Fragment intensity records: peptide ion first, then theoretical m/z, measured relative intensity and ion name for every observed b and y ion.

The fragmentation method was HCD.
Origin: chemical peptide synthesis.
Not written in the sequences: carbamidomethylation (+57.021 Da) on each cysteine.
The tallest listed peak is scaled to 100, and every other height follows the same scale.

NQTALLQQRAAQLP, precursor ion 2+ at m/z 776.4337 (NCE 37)
> 116.071 (62) [y1]
> 229.155 (23) [y2]
> 243.109 (100) [b2]
> 344.156 (23) [b3]
> 415.194 (24) [b4]
> 528.278 (15) [b5]
> 655.389 (20) [y6]
> 783.447 (21) [y7]
> 911.506 (40) [y8]
> 1024.590 (77) [y9]
> 1053.580 (16) [b9]
> 1137.674 (44) [y10]
> 1195.654 (19) [b11]
> 1208.711 (39) [y11]
> 1309.759 (42) [y12]
> 1323.713 (20) [b12]

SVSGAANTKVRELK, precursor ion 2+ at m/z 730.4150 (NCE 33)
> 147.113 (11) [y1]
> 187.108 (29) [b2]
> 260.197 (11) [y2]
> 274.140 (4) [b3]
> 402.198 (7) [b5]
> 494.301 (4) [y8^2+]
> 529.819 (14) [y9^2+]
> 536.299 (4) [b11^2+]
> 545.341 (14) [y4]
> 565.338 (11) [y10^2+]
> 593.849 (18) [y11^2+]
> 600.820 (14) [b12^2+]
> 637.365 (100) [y12^2+]
> 644.409 (14) [y5]
> 657.362 (14) [b13^2+]
> 686.899 (7) [y13^2+]
> 772.504 (11) [y6]
> 873.552 (18) [y7]
> 987.595 (29) [y8]
> 1058.632 (29) [y9]
> 1129.669 (7) [y10]
> 1186.690 (14) [y11]
> 1200.633 (7) [b12]
> 1273.722 (39) [y12]

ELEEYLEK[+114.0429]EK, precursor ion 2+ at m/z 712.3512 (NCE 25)
> 147.113 (18) [y1]
> 243.134 (53) [b2]
> 276.155 (21) [y2]
> 372.177 (31) [b3]
> 462.245 (6) [y6^2+]
> 501.219 (23) [b4]
> 518.293 (54) [y3]
> 526.767 (8) [y7^2+]
> 591.288 (36) [y8^2+]
> 647.336 (91) [y4]
> 647.830 (15) [y9^2+]
> 664.282 (17) [b5]
> 760.420 (100) [y5]
> 777.367 (13) [b6]
> 906.409 (6) [b7]
> 923.483 (86) [y6]
> 1052.526 (55) [y7]
> 1148.547 (4) [b8]
> 1181.568 (56) [y8]
> 1277.590 (4) [b9]